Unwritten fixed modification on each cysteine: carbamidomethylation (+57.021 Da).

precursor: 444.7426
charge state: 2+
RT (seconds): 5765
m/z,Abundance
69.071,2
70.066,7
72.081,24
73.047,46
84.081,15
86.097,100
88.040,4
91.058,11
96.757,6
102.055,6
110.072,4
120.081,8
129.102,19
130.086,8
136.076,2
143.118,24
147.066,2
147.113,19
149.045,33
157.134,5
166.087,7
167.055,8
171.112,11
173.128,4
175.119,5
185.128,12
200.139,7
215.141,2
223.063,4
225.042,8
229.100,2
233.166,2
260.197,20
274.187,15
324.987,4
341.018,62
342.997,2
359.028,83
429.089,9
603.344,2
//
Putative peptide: IGDTIDVR
Match confidence: 95%
Lower-ranked matches: n/a
Molecular formula: C37H65N11O14 | Error: -0.7 ppm | Backbone bonds with an ion: 4 of 7 | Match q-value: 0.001 | Source protein: NADH-cytochrome b5 reductase (TRIADDRAFT_52127, B3RLU5) | Position in protein: 209-216 | Observed mass: 887.471 Da
Annotated peaks: 72.081: immonium V, 86.097: immonium L/I, 88.040: immonium D, 143.118: a2, 171.112: b2, 175.119: y1, 274.187: y2, 603.344: y5

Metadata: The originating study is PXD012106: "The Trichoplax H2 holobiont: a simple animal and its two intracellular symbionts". The sample originates from Trichoplax sp. H2. Conditions of this sample: material: whole animals. Proteolysis was carried out with trypsin. Spectra from Q Exactive, fragmentation method HCD.